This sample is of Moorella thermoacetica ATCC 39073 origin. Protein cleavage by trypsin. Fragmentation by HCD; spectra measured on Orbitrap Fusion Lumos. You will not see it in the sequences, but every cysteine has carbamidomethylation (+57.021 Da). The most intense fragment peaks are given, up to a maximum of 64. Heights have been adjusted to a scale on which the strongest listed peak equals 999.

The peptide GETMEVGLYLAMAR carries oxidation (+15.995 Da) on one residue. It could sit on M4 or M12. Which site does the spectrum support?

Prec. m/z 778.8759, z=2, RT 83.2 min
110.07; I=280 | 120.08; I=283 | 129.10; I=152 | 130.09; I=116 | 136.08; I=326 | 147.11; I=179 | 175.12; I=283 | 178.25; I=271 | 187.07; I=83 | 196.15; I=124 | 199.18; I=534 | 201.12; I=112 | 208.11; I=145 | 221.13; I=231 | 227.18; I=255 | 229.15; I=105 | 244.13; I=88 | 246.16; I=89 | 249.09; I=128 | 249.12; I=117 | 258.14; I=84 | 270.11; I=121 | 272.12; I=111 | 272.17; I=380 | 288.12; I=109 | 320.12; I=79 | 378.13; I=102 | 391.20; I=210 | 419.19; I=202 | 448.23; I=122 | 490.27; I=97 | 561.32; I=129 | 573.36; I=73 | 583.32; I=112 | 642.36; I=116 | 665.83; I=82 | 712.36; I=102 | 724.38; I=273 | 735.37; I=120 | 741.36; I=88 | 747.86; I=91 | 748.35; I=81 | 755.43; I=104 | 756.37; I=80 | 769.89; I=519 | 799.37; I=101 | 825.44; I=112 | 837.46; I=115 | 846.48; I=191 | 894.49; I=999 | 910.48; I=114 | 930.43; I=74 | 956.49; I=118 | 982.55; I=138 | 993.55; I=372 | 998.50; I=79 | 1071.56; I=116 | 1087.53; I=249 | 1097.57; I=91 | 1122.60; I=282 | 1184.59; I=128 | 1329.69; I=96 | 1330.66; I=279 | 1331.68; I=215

The fragment evidence, y8 at 894.49, y9 at 993.55 and y10 at 1122.60, agrees with M4 but not with M12. It is on M4, making the peptide GETM(ox)EVGLYLAMAR.

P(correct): 0.99
Peak annotations: {"Y immonium": 136.08, "y1": 175.12, "b2": 187.07, "y2": 246.16, "b3-H2O": 270.11, "b3": 288.12, "internal ETM(ox)": 378.13, "y4": 448.23, "y5": 561.32, "y6": 724.38, "y13-H2O(2+)": 741.36, "y7": 837.46, "y8": 894.49, "y9": 993.55, "y10": 1122.60}